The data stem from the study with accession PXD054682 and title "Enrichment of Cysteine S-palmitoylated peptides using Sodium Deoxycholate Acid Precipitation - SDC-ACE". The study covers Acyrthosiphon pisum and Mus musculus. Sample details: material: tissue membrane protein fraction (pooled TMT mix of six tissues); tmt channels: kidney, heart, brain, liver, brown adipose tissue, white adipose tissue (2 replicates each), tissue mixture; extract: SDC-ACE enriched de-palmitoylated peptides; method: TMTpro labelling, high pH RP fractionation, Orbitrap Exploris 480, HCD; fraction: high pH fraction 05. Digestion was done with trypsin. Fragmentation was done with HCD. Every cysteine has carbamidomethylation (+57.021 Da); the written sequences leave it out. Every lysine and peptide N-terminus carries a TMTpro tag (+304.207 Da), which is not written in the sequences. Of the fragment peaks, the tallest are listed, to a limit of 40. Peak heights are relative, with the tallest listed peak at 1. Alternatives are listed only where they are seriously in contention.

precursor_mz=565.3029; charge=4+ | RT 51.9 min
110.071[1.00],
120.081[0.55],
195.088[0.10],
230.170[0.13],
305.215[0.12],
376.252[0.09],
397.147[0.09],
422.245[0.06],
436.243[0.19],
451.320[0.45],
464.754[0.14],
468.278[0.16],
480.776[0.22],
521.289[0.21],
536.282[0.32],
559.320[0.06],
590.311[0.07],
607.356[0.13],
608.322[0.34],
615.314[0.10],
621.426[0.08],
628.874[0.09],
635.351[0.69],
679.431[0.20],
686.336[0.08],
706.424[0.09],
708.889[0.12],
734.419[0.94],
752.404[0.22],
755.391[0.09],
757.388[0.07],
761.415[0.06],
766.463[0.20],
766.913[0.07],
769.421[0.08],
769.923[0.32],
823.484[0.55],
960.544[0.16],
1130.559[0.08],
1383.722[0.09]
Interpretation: TDSFSCNVRHEGLK
ID confidence: 99%
Modified residues: only the fixed ones; Formula: C84[13C]14H158N24[15N]4O30S; Precursor error: +2.4 ppm; Explained intensity: 39%; Bonds covered: 8 of 13; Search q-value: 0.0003
Annotated peaks: 110.071 is imm. H | 120.081 is imm. F | 451.320 is y_1 | 608.322 is b_3 | 752.404 is y_10^2 | 521.289 is b_2 | 708.889 is y_9^2 | 305.215 is whole tag | 628.874 is y_8^2 | 755.391 is b_4 | 686.336 is b_9^2 | 621.426 is y_3 | 590.311 is b_3-18
Likely also present: ACVVHGSDLK [z=3] - 536.282 is b_2 | 635.351 is b_3 | 679.431 is y_3 | 734.419 is b_4 | 766.463 is y_4 | 823.484 is y_5 | 960.544 is y_6 | 1130.559 is b_8